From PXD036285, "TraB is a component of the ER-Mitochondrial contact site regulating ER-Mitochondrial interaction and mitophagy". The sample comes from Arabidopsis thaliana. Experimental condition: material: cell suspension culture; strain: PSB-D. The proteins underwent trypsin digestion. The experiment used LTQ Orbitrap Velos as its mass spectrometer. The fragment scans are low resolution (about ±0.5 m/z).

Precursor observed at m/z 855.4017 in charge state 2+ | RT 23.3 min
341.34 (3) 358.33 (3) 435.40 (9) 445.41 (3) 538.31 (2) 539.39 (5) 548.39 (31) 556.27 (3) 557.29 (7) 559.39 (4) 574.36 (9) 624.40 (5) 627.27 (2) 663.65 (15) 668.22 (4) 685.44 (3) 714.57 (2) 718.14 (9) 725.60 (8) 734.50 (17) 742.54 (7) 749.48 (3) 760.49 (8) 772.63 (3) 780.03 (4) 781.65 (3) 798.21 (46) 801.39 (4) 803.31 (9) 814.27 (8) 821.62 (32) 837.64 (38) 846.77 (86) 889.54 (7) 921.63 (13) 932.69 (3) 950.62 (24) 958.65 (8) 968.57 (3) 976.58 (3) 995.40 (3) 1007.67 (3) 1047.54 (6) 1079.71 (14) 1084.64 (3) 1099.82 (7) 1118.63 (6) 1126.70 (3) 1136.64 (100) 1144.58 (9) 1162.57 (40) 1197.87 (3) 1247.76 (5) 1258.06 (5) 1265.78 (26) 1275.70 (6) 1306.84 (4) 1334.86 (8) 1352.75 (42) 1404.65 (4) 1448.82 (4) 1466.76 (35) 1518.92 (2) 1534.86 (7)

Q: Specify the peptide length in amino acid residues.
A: 15 residues.

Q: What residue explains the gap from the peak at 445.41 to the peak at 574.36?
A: The spacing of 128.95 matches glutamate (E), whose residue mass is 129.04.

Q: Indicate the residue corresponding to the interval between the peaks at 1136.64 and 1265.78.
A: The gap comes to 129.14. The residue that fits is glutamate (E), residue mass 129.04.

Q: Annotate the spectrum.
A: {"b3-17": 341.34, "b3": 358.33, "y3": 435.40, "b4": 445.41, "y4": 548.39, "b5-18": 556.27, "b5-17": 557.29, "b5": 574.36, "y5": 663.65, "y6": 734.50, "b7-18": 742.54, "b7": 760.49, "y14(2+)": 798.21, "y7": 821.62, "precursor-18(2+)": 846.77, "b8": 889.54, "y8-18": 932.69, "y8": 950.62, "b9": 976.58, "b10": 1047.54, "y9": 1079.71, "y10-18": 1118.63, "y10": 1136.64, "b11-18": 1144.58, "b11": 1162.57, "y11": 1265.78, "b12": 1275.70, "y12-18": 1334.86, "y12": 1352.75, "b13-18": 1404.65, "y13-18": 1448.82, "y13": 1466.76, "b14-17": 1518.92}

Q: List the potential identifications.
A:
  DKNSEGEESADLFLR - 0.99

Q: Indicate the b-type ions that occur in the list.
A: b3, b4, b5, b7, b8, b9, b10, b11 and b12.